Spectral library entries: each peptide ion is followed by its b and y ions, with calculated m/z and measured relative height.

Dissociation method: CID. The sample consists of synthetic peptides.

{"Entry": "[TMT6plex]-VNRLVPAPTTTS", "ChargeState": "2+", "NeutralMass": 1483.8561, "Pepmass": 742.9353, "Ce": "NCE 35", "data": [[308.145, 200, "y3"], [329.239, 400, "b1"], [443.282, 200, "b2"], [454.798, 500, "b6(2+)"], [490.316, 1500, "b7(2+)"], [506.246, 3701, "y5"], [538.843, 900, "b8(2+)"], [577.283, 400, "y6"], [578.820, 100, "y11(2+)"], [589.366, 2800, "b9(2+)"], [599.383, 900, "b3"], [639.890, 4399, "b10(2+)"], [674.336, 4499, "y7"], [690.414, 6401, "b11(2+)"], [712.467, 2900, "b4"], [773.404, 500, "y8"], [811.535, 9999, "b5"], [908.588, 300, "b6"], [979.625, 5097, "b7"], [1042.589, 200, "y10"], [1156.632, 1000, "y11"], [1177.725, 700, "b9"], [1278.773, 300, "b10"]]}

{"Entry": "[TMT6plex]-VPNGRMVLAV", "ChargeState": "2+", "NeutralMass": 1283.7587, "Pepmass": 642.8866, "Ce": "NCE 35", "data": [[302.207, 400, "y3"], [329.239, 3999, "b1"], [344.712, 100, "y6(2+)"], [377.232, 700, "b5(2+)"], [442.752, 200, "b6(2+)"], [478.771, 500, "y9(2+)"], [492.287, 700, "b7(2+)"], [540.334, 400, "b3"], [548.829, 2500, "b8(2+)"], [584.347, 4899, "b9(2+)"], [597.356, 200, "b4"], [745.439, 200, "y7"], [859.482, 200, "y8"], [956.535, 9999, "y9"], [983.566, 200, "b7"], [1096.650, 200, "b8"]]}

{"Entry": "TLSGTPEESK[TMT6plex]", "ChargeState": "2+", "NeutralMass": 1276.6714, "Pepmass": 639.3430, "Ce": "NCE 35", "data": [[215.139, 200, "b2"], [302.171, 100, "b3"], [376.276, 500, "y1"], [409.727, 1800, "y5(2+)"], [460.240, 1700, "b5"], [463.308, 1100, "y2"], [488.761, 100, "y7(2+)"], [532.277, 3100, "y8(2+)"], [588.819, 100, "y9(2+)"], [592.350, 600, "y3"], [721.393, 400, "y4"], [815.378, 200, "b8"], [818.446, 9999, "y5"], [902.410, 100, "b9"], [919.493, 300, "y6"], [976.515, 400, "y7"], [1063.547, 500, "y8"]]}

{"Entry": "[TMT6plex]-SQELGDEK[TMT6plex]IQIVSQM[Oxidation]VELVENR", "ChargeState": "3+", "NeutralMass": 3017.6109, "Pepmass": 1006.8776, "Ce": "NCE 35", "data": [[567.285, 1428, "y9(2+)"], [574.303, 2856, "b3"], [630.357, 2856, "y5"], [673.372, 2856, "b8(2+)"], [687.387, 1428, "b4"], [729.914, 2856, "b9(2+)"], [759.400, 2856, "y6"], [793.943, 5712, "b10(2+)"], [850.485, 7143, "b11(2+)"], [858.468, 4284, "y7"], [859.436, 8568, "b6"], [900.019, 9999, "b12(2+)"], [943.535, 4284, "b13(2+)"], [988.478, 5712, "b7"], [1080.598, 4284, "y16(2+)"], [1130.617, 2856, "b16(2+)"], [1166.623, 2856, "y18(2+)"], [1195.138, 4284, "b17(2+)"], [1220.594, 2856, "y10"], [1223.165, 2856, "y19(2+)"], [1251.680, 1428, "b18(2+)"], [1301.214, 2856, "b19(2+)"], [1345.736, 1428, "b8"], [1365.735, 4284, "b20(2+)"], [1422.757, 1428, "b21(2+)"], [1432.746, 4284, "y12"], [1560.805, 1428, "y13"]]}

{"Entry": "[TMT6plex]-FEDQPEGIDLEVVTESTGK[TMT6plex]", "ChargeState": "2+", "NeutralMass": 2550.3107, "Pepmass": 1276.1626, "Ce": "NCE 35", "data": [[376.276, 300, "y1"], [377.239, 300, "b1"], [433.297, 500, "y2"], [506.281, 1100, "b2"], [534.345, 500, "y3"], [621.377, 9999, "y4"], [749.367, 3100, "b4"], [750.419, 1400, "y5"], [846.419, 200, "b5"], [851.467, 2500, "y6"], [950.536, 1899, "y7"], [975.462, 1899, "b6"], [1032.484, 1000, "b7"], [1049.604, 1600, "y8"], [1145.568, 1999, "b8"], [1178.647, 1000, "y9"], [1260.595, 2300, "b9"], [1291.731, 3200, "y10"], [1373.679, 600, "b10"], [1406.758, 2099, "y11"], [1502.721, 1800, "b11"], [1519.842, 300, "y12"], [1576.863, 2099, "y13"], [1601.790, 1100, "b12"], [1700.858, 1100, "b13"], [1705.906, 400, "y14"], [1801.906, 400, "b14"], [1802.958, 3000, "y15"], [1930.948, 1500, "b15"]]}

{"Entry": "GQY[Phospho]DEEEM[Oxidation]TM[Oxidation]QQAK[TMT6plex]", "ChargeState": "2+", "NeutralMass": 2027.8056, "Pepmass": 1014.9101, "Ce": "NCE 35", "data": [[376.276, 6498, "y1"], [429.117, 1200, "b3"], [447.313, 5297, "y2"], [544.144, 2099, "b4"], [549.778, 200, "y7(2+)"], [575.371, 3899, "y3"], [673.187, 2300, "b5"], [678.820, 200, "y9(2+)"], [703.430, 8700, "y4"], [743.342, 300, "y10(2+)"], [800.855, 300, "y11(2+)"], [802.229, 2800, "b6"], [850.465, 4599, "y5"], [922.370, 1500, "y12(2+)"], [931.272, 3701, "b7"], [951.513, 9999, "y6"], [986.399, 900, "y13(2+)"], [1078.307, 2900, "b8"], [1098.548, 6201, "y7"], [1179.355, 1600, "b9"], [1227.591, 6801, "y8"], [1326.390, 1899, "b10"], [1356.634, 2800, "y9"], [1454.449, 1300, "b11"], [1485.676, 2700, "y10"], [1582.507, 1300, "b12"], [1600.703, 1400, "y11"], [1653.544, 2099, "b13"]]}

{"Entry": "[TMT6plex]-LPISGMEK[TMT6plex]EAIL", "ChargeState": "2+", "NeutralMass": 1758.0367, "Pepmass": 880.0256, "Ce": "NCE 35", "data": [[316.223, 200, "y3"], [343.254, 3100, "b1"], [440.307, 300, "b2"], [553.391, 400, "b3"], [603.834, 200, "y9(2+)"], [640.423, 600, "b4"], [657.896, 1000, "b8(2+)"], [697.445, 300, "b5"], [708.902, 1100, "y11(2+)"], [722.418, 3200, "b9(2+)"], [757.936, 7099, "b10(2+)"], [802.524, 1400, "y5"], [814.478, 9999, "b11(2+)"], [828.485, 400, "b6"], [931.566, 400, "y6"], [957.528, 700, "b7"], [1062.607, 200, "y7"], [1119.628, 700, "y8"], [1206.660, 1200, "y9"], [1319.744, 200, "y10"], [1416.797, 7299, "y11"]]}

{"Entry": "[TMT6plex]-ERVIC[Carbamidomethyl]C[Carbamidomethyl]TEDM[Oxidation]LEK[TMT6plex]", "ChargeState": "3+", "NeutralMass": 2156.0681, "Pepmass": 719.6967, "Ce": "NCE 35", "data": [[376.276, 1666, "y1"], [505.318, 2221, "y2"], [618.402, 1666, "y3"], [639.313, 1666, "b8(2+)"], [696.826, 9999, "b9(2+)"], [765.438, 1666, "y4"], [770.344, 1666, "b10(2+)"], [826.886, 555, "b11(2+)"], [880.465, 555, "y5"], [891.407, 1111, "b12(2+)"]]}

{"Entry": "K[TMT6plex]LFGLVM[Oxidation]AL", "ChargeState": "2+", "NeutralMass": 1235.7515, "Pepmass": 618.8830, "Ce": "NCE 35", "data": [[350.174, 1100, "y3"], [444.299, 500, "b6(2+)"], [449.243, 700, "y4"], [471.349, 800, "b2"], [517.817, 4899, "b7(2+)"], [553.336, 9999, "b8(2+)"], [562.327, 500, "y5"], [675.439, 200, "b4"], [766.417, 500, "y7"], [788.523, 1200, "b5"], [887.592, 2500, "b6"], [1034.627, 100, "b7"]]}

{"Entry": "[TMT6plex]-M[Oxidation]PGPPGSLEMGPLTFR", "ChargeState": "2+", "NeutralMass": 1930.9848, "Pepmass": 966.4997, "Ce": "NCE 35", "data": [[377.206, 2500, "b1"], [701.363, 2500, "y13(2+)"], [778.401, 3750, "y15(2+)"], [821.434, 2500, "y7"], [1401.719, 1250, "y13"], [1555.794, 9999, "y15"]]}

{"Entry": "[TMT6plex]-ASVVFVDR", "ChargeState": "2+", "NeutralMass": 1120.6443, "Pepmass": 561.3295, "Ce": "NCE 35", "data": [[175.119, 2800, "y1"], [290.146, 200, "y2"], [301.207, 900, "b1"], [388.239, 900, "b2"], [389.214, 300, "y3"], [487.308, 1700, "b3"], [536.283, 600, "y4"], [586.376, 3798, "b4"], [635.351, 1000, "y5"], [733.445, 3899, "b5"], [734.420, 1400, "y6"], [821.452, 2099, "y7"], [832.513, 2300, "b6"], [947.540, 9999, "b7"]]}

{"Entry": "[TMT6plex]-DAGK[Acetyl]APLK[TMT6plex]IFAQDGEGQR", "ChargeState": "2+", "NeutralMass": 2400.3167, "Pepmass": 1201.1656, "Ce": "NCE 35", "data": [[345.197, 300, "b1"], [360.199, 500, "y3"], [416.234, 200, "b2"], [473.256, 300, "b3"], [489.242, 200, "y4"], [546.263, 4599, "y5"], [643.361, 1899, "b4"], [661.290, 300, "y6"], [697.942, 100, "b9(2+)"], [714.398, 1500, "b5"], [739.402, 200, "y11(2+)"], [771.476, 200, "b10(2+)"], [789.349, 300, "y7"], [811.451, 200, "b6"], [844.470, 1400, "y13(2+)"], [860.386, 800, "y8"], [871.024, 300, "b12(2+)"], [879.989, 300, "y14(2+)"], [924.535, 300, "b7"], [928.538, 400, "b13(2+)"], [957.048, 200, "b14(2+)"], [965.041, 400, "y15(2+)"], [993.552, 500, "y16(2+)"], [1007.454, 1300, "y9"], [1021.570, 400, "b15(2+)"], [1029.071, 9999, "y17(2+)"], [1114.110, 400, "b17(2+)"], [1120.538, 1000, "y10"], [1281.793, 1000, "b8"], [1394.877, 700, "b9"], [1477.796, 500, "y11"], [1541.946, 400, "b10"], [1590.880, 100, "y12"], [1612.983, 300, "b11"], [1687.933, 1600, "y13"], [1741.041, 300, "b12"], [1758.970, 600, "y14"], [1856.068, 2300, "b13"], [1986.097, 100, "y16"]]}

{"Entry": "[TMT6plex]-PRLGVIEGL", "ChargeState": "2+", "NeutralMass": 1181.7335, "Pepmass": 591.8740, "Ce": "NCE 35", "data": [[189.123, 200, "y2"], [318.166, 100, "y3"], [327.223, 200, "b1"], [376.753, 1000, "b5(2+)"], [431.250, 100, "y4"], [433.295, 1200, "b6(2+)"], [483.324, 1600, "b2"], [497.816, 9999, "b7(2+)"], [526.327, 3999, "b8(2+)"], [653.430, 200, "b4"], [752.498, 1100, "b5"], [856.525, 200, "y8"], [865.582, 1500, "b6"], [994.625, 900, "b7"], [1051.646, 300, "b8"]]}